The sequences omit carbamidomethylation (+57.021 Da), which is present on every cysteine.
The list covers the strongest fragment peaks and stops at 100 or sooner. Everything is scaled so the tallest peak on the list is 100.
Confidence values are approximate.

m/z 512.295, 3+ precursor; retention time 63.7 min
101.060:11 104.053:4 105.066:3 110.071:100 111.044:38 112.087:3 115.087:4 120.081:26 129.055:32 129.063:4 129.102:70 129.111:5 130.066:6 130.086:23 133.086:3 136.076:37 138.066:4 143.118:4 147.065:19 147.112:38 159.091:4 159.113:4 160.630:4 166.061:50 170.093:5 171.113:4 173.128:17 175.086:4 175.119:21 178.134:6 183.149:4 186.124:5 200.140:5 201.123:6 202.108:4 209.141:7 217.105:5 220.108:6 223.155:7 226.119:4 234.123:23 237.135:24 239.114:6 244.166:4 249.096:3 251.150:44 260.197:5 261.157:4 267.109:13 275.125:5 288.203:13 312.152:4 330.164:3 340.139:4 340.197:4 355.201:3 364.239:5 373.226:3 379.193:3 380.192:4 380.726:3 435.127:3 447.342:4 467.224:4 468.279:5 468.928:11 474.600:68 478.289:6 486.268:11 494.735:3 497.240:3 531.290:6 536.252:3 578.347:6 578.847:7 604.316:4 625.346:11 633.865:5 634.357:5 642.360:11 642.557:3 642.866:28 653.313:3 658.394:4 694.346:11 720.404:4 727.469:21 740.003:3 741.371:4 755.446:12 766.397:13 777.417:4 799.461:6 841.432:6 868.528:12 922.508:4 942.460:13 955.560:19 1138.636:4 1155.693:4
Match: IHESLSLLRPQNK 0.99
Calculated mass: 1533.8627 Da
Matched intensity: 45%
Cleavages seen: 11 of 12
Neutral mass: 1533.863 Da
Order not fixed by the main ion series: P10-Q11
Ion assignments: 147.112 y1 | 261.157 y2 | 486.268 y4 | 642.360 y5 | 755.446 y6 | 868.528 y7 | 955.560 y8 | 478.289 y8²⁺ | 1155.693 y10 | 578.347 y10²⁺ | 642.866 y11²⁺ | 474.600 y12³⁺ | 251.150 b2 | 380.192 b3 | 467.224 b4 | 129.102 y1-H2O | 130.086 y1-NH3 | 625.346 y5-NH3 | 1138.636 y10-NH3 | 633.865 y11-H2O²⁺ | 634.357 y11-NH3²⁺ | 223.155 a2 | 330.164 int ESL | 110.071 immonium H | 112.087 immonium R-NH3 | 578.847 y10²⁺+i

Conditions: Biological source: Homo sapiens. The sample: material: ejaculated spermatozoa. Proteins were subjected to digestion with trypsin. Fragmented by HCD.